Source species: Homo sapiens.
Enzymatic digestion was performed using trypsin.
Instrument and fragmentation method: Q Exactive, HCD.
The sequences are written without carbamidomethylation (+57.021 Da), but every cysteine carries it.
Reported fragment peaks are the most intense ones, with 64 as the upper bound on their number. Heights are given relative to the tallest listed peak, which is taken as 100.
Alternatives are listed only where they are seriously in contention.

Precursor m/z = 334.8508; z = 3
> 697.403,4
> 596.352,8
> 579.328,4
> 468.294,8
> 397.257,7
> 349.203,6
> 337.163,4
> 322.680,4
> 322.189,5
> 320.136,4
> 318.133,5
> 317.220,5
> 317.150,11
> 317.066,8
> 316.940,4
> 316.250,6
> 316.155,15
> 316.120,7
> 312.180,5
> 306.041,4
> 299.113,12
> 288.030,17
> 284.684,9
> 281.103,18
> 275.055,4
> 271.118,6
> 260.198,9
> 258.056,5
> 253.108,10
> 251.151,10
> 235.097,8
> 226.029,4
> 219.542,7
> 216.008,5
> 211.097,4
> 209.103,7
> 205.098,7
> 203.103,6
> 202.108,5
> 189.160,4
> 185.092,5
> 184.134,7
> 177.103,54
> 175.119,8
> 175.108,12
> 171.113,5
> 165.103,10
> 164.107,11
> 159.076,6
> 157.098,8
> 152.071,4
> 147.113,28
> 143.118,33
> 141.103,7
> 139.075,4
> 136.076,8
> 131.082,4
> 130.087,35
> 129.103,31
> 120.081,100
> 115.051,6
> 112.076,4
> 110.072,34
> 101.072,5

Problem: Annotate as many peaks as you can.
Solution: 101.072 (immonium Q), 110.072 (immonium H), 120.081 (immonium F), 129.103 (y1-H2O), 130.087 (y1-NH3), 147.113 (y1), 175.108 (int. TT-CO), 177.103 (a2), 185.092 (int. TT-H2O), 203.103 (int. TT), 205.098 (b2), 209.103 (int. AH), 251.151 (int. HL), 260.198 (y2), 322.189 (int. AHL), 337.163 (int. QAH), 349.203 (y6++), 397.257 (y3), 468.294 (y4), 579.328 (y5-NH3), 596.352 (y5), 697.403 (y6)

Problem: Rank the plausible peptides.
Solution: GFTTQAHLK
Posterior probability: 0.99

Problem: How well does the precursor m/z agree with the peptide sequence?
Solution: By calculation the m/z is 334.8504, which means an error of +1.1 ppm.